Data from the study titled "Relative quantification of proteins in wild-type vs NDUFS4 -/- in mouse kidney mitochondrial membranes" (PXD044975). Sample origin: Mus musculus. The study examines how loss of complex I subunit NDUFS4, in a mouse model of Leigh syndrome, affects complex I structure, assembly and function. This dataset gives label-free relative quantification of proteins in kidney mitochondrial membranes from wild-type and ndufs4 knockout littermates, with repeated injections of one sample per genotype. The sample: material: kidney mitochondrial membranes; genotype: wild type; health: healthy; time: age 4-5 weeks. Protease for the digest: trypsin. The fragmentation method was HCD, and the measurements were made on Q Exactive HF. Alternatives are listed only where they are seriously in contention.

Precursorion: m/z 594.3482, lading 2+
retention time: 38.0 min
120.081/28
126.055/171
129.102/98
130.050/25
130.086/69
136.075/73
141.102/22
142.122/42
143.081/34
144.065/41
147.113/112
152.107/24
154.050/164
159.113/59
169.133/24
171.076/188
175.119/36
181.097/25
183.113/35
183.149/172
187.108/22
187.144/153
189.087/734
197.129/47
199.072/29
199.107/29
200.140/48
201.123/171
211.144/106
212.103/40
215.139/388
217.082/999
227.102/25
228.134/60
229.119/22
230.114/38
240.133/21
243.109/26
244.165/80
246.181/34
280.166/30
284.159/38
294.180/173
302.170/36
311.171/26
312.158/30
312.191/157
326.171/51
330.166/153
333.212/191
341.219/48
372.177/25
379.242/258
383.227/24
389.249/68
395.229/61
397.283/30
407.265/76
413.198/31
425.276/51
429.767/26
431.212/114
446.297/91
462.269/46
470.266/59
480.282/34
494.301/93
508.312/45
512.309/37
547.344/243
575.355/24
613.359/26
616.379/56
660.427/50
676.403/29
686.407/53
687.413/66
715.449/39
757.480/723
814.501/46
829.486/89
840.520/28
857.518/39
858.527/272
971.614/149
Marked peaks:
217.08 → b2
189.09 → a2
757.48 → y7
215.14 → IT internal
858.53 → y8
379.24 → y7++
547.34 → y5
333.21 → y3
294.18 → ITP-H2O internal
183.15 → PI-CO internal
201.12 → IS internal
312.19 → ITP internal
187.14 → IT-CO internal
330.17 → b3
971.61 → y9
431.21 → b4
147.11 → y1
211.14 → PI internal
129.10 → y1-H2O
446.30 → y4
130.09 → y1-NH3
159.11 → SV-CO internal
425.28 → ITPI internal
660.43 → y6
197.13 → IT-H2O internal
512.31 → PITIS internal
302.17 → a3
183.11 → IS-H2O internal
246.18 → y2
413.20 → b4-H2O
312.16 → b3-H2O
199.11 → TP internal
199.07 → b2-H2O
840.52 → y8-H2O
429.77 → y8++
181.10 → TP-H2O internal
187.11 → SV internal
Proposed peptides:
- SEITPITISVK: 0.99
Backbone bonds with an ion: 9 of 10 | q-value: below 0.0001 | Organism: Mus musculus | Order taken from the database: S1-E2